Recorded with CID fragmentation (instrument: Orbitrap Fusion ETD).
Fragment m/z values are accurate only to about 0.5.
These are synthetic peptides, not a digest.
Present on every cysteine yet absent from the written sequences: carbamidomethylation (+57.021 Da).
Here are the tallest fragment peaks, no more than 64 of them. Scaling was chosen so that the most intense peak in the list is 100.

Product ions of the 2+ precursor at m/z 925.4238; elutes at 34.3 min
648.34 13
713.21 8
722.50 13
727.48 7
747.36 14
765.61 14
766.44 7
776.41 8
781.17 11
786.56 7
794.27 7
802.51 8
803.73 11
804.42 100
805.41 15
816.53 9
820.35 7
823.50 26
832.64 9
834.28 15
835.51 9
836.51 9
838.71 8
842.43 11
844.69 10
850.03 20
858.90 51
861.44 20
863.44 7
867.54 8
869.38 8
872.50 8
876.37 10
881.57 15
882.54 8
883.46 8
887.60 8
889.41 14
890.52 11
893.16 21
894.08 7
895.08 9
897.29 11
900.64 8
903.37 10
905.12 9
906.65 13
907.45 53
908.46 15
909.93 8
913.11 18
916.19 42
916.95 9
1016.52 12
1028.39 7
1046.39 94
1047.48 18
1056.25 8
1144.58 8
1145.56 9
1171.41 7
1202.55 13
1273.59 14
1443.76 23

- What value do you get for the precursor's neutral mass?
  Neutral mass: 1848.833 Da; formula: (m/z − 1.00728) × 2.

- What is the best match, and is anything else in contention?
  {"WPHGAVGVPDQEGISDAD": "almost certain"}

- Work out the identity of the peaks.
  {"y8": 834.28, "y10": 1046.39, "y11": 1145.56, "y12": 1202.55, "y17++": 832.64, "b6": 648.34, "b8": 804.42, "b10": 1016.52, "b11": 1144.58, "b12": 1273.59, "b14": 1443.76, "b17++": 858.90, "y10-H2O": 1028.39, "b8-H2O": 786.56, "b9-H2O": 883.46, "a8": 776.41, "b16++ or y17-H2O++": 823.50, "parent-H2O++": 916.19, "b8 iso1": 805.41, "y10 iso1": 1047.48}